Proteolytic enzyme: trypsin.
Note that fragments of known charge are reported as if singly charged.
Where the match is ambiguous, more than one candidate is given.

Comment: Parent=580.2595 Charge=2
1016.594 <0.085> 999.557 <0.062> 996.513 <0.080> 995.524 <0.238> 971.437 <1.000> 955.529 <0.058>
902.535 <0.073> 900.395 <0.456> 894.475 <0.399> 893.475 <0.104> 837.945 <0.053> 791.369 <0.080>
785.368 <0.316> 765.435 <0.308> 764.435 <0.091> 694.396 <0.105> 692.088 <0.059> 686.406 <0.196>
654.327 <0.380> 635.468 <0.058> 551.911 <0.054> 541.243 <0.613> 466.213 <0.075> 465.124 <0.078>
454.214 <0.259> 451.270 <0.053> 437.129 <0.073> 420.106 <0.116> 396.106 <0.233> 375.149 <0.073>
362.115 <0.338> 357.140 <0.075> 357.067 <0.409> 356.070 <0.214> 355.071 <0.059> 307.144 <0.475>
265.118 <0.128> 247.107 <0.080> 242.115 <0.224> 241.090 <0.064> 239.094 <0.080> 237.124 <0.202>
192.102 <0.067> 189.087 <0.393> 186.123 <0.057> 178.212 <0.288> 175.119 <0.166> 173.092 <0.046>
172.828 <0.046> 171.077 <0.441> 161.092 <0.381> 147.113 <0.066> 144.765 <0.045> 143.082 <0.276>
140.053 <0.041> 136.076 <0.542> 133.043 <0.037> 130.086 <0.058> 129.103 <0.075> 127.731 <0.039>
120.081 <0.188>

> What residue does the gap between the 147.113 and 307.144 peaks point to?
With a residue mass of 160.031, cysteine (C) with carbamidomethylation matches the gap of 160.031.

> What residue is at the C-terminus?
Lysine, symbol K.

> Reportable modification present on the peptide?
Yes. Reportable: carbamidomethylation on C9.

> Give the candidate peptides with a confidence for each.
STADMLSFC(+57.02)K
ID confidence: confident, 99%

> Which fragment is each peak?
147.113 (y1+), 307.144 (y2+), 454.214 (y3+), 541.243 (y4+), 654.327 (y5+), 785.368 (y6+), 900.395 (y7+), 971.437 (y8+), 189.087 (b2+), 375.149 (b4+), 129.103 (y1-H2O+), 130.086 (y1-NH3+), 171.077 (b2-H2O+), 242.115 (b3-H2O+), 357.140 (b4-H2O+), 161.092 (a2+), 173.092 (TA internal), 120.081 (imm F), 133.043 (imm C(cam))

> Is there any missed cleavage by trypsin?
Missed sites: 0.

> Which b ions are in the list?
b2 and b4.

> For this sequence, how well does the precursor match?
That is an error of -0.4 ppm, since the calculated m/z is 580.2597.

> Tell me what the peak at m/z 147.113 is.
The signal at m/z 147.113 corresponds to y1+, namely the last residue (K), charge 1+.